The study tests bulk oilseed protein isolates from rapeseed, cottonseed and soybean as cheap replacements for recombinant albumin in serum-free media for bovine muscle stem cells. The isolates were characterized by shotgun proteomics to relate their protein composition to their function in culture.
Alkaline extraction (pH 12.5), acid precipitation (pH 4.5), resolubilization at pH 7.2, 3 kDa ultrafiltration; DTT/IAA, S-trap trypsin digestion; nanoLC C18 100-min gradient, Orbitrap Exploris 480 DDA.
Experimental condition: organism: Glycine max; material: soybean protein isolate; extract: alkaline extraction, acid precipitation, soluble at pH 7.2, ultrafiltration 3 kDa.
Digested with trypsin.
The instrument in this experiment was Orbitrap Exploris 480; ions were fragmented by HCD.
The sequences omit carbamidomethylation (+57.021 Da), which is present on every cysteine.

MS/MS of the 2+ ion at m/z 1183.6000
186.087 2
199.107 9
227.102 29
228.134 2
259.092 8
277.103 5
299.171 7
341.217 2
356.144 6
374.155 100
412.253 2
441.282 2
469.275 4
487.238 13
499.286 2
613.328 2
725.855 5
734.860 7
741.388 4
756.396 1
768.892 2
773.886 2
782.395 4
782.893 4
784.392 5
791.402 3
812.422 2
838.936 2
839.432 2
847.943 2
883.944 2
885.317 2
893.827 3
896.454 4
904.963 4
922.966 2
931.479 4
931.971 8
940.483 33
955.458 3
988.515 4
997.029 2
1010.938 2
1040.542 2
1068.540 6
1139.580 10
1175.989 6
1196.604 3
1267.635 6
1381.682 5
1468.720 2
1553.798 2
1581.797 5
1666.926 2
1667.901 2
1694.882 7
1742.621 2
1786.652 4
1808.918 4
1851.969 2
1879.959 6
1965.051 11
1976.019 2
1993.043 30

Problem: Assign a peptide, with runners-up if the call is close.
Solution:
1. TNDRPSIGNLAGANSLLNALPEE (highly likely, 90%)
2. TNDPRSIGNLAGANSLLNALPEE (less likely, 10%)
The order of two neighbouring residues is in doubt.

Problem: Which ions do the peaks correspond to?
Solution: 186.09 int. AN, 199.11 int. PE-CO, 227.10 int. PE, 228.13 int. NL, 259.09 y_2-H2O, 277.10 y_2, 299.17 int. NLA, 341.22 int. LLN, 356.14 y_3-H2O, 374.16 y_3, 412.25 int. LLNA, 487.24 y_4, 725.86 b_15-H2O^2, 734.86 b_15^2, 756.40 a_7, 782.40 b_16-H2O^2, 782.89 b_16-NH3^2, 784.39 b_7, 791.40 b_16^2, 838.94 b_17-H2O^2, 839.43 b_17-NH3^2, 847.94 b_17^2, 896.45 b_18-NH3^2, 904.96 b_18^2, 931.48 b_19-H2O^2, 931.97 b_19-NH3^2, 940.48 b_19^2, 955.46 b_9, 988.52 b_20-NH3^2, 997.03 b_20^2, 1040.54 a_10, 1068.54 b_10, 1139.58 b_11, 1196.60 b_12, 1267.64 b_13, 1381.68 b_14, 1468.72 b_15, 1553.80 a_16, 1581.80 b_16, 1694.88 b_17, 1808.92 b_18, 1851.97 a_19, 1879.96 b_19, 1965.05 a_20, 1976.02 b_20-NH3, 1993.04 b_20

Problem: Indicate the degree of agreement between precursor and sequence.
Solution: m/z calculated: 1183.6010. Resulting error: -0.8 ppm.